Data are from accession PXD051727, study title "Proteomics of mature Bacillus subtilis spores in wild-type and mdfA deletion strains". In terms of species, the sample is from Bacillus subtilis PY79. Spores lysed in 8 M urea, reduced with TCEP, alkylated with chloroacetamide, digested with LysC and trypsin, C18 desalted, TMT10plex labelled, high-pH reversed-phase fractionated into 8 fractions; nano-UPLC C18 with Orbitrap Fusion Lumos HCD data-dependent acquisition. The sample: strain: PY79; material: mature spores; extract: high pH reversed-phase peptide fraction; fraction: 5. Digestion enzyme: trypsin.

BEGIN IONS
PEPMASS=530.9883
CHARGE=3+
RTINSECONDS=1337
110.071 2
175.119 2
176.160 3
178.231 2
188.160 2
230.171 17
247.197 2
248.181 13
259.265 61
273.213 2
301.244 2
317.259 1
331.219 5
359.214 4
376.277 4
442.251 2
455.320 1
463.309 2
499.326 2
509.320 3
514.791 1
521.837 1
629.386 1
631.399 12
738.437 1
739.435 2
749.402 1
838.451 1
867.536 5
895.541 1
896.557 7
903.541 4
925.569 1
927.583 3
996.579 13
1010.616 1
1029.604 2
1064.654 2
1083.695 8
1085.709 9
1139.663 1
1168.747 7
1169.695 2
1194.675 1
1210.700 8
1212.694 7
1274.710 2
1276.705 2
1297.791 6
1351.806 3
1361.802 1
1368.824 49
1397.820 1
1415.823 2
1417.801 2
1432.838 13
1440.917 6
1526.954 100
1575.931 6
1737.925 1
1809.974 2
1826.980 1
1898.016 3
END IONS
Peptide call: [+229.1629]-EM[+15.9949]PK[+229.1629]PASK[+229.1629] [probable]
Modifications: a TMT 6/10/11-plex tag on the N-terminus, oxidation on M2, a TMT 6/10/11-plex tag on K4 and a TMT 6/10/11-plex tag on K8
Elemental formula: C62[13C]12H126N13[15N]3O19S
Calculated mass: 1589.9419 Da
Precursor mass error: +0.7 ppm
Observed mass: 1589.943 Da
Residues the ladder does not order: P3-K4, P5-A6
Fragment annotation:
230.171,cleaved tag
331.219,a1
359.214,b1
376.277,y1
442.251,b2-CH4SO
463.309,y2
631.399,y4
896.557,b4-CH4SO
1064.654,b6-CH4SO
1085.709,y6
1168.747,y7-CH4SO